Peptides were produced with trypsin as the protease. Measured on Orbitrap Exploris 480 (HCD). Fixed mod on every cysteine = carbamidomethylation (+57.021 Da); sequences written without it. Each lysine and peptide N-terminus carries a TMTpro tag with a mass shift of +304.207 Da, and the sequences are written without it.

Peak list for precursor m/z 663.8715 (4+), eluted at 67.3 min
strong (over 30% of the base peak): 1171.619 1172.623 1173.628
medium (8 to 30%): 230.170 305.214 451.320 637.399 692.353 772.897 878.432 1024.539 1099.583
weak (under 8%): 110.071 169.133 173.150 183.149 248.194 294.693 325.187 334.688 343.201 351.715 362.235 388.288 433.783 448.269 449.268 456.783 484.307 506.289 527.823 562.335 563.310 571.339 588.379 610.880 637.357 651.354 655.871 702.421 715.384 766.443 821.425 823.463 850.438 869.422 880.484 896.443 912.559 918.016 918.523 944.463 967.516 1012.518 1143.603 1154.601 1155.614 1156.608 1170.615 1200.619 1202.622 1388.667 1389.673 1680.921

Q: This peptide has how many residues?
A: 15 residues.

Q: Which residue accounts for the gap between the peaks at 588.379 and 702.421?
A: The spacing of 114.042 matches asparagine (N), whose residue mass is 114.043.

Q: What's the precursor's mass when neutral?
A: A neutral mass of 2651.457 Da follows from (m/z − 1.00728) × 4.

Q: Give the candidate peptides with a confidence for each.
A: KETSSCQDPVPINHK (99%)

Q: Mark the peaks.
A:
451.32: y(1)
588.38: y(2)
294.69: y(2)²⁺
702.42: y(3)
351.72: y(3)²⁺
912.56: y(5)
456.78: y(5)²⁺
433.78: b(2)²⁺
484.31: b(3)²⁺
527.82: b(4)²⁺
571.34: b(5)²⁺
651.35: b(6)²⁺
715.38: b(7)²⁺
772.90: b(8)²⁺
821.43: b(9)²⁺
343.20: y(3)-NH3²⁺
448.27: y(5)-NH3²⁺
562.34: b(5)-H2O²⁺
967.52: b(12)-NH3²⁺
1024.54: b(13)-NH3²⁺
325.19: int. PIN
110.07: immonium H
305.21: tag ion

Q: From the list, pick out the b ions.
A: b2, b3, b4, b5, b6, b7, b8 and b9.

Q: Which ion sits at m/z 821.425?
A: The peak at m/z 821.425 is b(9)²⁺: the first 9 residues (KETSSCQDP), charge 2+.

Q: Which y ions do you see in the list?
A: y1, y2, y3 and y5.